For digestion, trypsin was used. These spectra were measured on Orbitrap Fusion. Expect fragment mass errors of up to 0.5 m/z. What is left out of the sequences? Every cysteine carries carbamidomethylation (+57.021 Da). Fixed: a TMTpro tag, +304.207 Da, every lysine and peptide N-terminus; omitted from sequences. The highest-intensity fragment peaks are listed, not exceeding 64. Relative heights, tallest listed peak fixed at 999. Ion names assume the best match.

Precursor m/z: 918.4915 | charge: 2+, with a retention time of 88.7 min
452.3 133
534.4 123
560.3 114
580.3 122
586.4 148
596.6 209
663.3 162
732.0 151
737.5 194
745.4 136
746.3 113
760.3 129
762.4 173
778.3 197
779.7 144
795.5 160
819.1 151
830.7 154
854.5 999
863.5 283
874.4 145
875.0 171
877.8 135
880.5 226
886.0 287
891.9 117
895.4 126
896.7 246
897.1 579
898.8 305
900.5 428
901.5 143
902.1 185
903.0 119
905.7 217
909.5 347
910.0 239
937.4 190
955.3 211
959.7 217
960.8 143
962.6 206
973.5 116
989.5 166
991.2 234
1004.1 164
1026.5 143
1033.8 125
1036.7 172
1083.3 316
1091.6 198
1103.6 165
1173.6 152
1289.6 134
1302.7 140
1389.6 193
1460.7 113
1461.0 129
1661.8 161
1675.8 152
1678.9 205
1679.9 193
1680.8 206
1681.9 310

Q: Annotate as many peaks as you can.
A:
ion	m/z
b3	534.4
b4	663.3
y6	745.4
b6	863.5
y7	874.4
precursor-H2O++	909.5
b7	962.6
y8	973.5
b8	1091.6
y10	1173.6
y11	1302.7
y12	1389.6
y13	1461.0
b13	1661.8

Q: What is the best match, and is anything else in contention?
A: {"AASEAEVEQLLSER": "confident"}

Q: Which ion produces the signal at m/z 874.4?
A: m/z 874.4 is y7: the last 7 residues (EQLLSER), charge 1+.

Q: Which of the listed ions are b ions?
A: b3, b4, b6, b7, b8 and b13.

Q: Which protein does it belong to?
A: Legumain (LGMN, G7MZ11), residues 357 to 370.

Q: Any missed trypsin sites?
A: It has none.